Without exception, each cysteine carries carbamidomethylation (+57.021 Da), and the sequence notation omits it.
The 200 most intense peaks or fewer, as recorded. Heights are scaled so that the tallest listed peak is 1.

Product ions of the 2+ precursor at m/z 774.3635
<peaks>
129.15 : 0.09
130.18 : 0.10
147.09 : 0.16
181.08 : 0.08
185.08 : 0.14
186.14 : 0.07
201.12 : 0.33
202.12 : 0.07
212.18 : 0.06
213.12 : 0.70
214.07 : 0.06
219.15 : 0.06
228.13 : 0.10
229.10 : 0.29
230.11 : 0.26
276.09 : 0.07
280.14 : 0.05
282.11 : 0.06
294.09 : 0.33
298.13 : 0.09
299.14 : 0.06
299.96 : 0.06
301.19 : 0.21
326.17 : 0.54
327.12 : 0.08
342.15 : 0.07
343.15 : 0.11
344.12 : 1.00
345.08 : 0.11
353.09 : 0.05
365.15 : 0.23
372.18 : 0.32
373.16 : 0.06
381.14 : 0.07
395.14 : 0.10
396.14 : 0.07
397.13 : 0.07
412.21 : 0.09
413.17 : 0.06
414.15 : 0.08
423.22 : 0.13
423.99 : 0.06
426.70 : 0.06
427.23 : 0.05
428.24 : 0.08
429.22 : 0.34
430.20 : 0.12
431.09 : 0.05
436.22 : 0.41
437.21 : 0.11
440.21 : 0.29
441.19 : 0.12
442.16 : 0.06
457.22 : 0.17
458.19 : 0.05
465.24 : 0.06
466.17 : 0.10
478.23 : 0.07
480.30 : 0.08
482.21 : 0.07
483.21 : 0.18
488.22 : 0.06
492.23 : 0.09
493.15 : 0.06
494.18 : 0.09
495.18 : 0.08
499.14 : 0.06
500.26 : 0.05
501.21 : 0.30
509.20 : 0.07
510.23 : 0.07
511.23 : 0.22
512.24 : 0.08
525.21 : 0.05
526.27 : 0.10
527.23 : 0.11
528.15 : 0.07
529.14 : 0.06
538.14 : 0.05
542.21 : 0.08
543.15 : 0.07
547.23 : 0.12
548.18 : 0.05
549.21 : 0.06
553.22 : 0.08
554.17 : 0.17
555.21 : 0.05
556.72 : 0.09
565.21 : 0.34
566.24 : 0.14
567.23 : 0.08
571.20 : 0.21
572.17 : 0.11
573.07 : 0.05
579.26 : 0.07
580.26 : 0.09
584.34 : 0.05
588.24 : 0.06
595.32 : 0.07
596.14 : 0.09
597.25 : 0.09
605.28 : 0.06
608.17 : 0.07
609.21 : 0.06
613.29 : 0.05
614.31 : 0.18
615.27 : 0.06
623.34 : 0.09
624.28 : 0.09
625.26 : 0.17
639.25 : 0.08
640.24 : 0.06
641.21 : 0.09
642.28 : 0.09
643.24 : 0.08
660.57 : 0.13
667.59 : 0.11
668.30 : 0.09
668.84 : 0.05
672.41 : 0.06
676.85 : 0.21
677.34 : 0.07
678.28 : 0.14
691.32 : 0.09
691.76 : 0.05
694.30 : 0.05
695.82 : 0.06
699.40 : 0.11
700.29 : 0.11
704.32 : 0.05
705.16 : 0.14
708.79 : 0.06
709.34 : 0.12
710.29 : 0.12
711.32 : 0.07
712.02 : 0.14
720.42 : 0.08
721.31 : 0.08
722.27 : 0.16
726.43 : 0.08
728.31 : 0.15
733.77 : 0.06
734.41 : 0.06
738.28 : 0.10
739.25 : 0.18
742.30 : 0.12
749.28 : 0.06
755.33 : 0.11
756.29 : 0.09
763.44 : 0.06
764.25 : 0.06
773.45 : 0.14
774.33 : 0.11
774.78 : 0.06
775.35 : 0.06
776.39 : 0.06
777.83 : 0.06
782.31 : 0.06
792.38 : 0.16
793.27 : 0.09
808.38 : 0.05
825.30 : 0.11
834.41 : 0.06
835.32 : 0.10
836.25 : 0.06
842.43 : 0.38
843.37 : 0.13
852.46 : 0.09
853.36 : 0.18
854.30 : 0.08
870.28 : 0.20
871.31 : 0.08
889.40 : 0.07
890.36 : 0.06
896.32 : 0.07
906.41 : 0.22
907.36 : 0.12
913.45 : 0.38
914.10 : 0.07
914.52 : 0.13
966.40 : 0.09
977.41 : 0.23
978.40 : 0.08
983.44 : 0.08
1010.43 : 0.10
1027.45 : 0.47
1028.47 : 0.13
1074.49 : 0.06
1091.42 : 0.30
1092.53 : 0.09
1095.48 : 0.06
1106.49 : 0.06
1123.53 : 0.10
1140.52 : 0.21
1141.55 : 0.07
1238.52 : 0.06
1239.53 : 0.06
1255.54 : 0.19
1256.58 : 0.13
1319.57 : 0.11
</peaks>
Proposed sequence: MPDLNANNIEAAM(+15.99)K
Estimated confidence: 0.99
Modified residues: oxidation on M13
Monoisotopic mass: 1546.7120 Da
Bonds covered: 12 of 13
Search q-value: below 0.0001
Protein: Large ribosomal subunit protein uL11 (rplK, Q119S6)
Measured neutral mass: 1546.712 Da
Order not fixed by the main ion series: M1-P2
Fragment assignments:
147.09,y1+
294.09,y2+
365.15,y3+
436.22,y4+
565.21,y5+
678.28,y6+
792.38,y7+
906.41,y8+
977.41,y9+
1091.42,y10+
1319.57,y12+
229.10,b2+
344.12,b3+
457.22,b4+
571.20,b5+
642.28,b6+
870.28,b8+
983.44,b9+
276.09,y2-H2O+
547.23,y5-H2O+
889.40,y8-NH3+
1074.49,y10-NH3+
326.17,b3-H2O+
553.22,b5-H2O+
554.17,b5-NH3+
625.26,b6-NH3+
738.28,b7-H2O+
739.25,b7-NH3+
853.36,b8-NH3+
966.40,b9-NH3+
1095.48,b10-NH3+
201.12,a2+
429.22,a4+
614.31,a6+
437.21,y4+ isotope
458.19,b4+ isotope
555.21,b5-NH3+ isotope
566.24,y5+ isotope
793.27,y7+ isotope
854.30,b8-NH3+ isotope
871.31,b8+ isotope
907.36,y8+ isotope
978.40,y9+ isotope
1092.53,y10+ isotope

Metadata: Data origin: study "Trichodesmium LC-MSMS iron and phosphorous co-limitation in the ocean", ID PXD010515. The sample originates from Trichodesmium erythraeum IMS101. Sample details: strain: IMS101. Protease: trypsin. Data acquired on Orbitrap Fusion. Fragment m/z values are accurate only to about 0.5.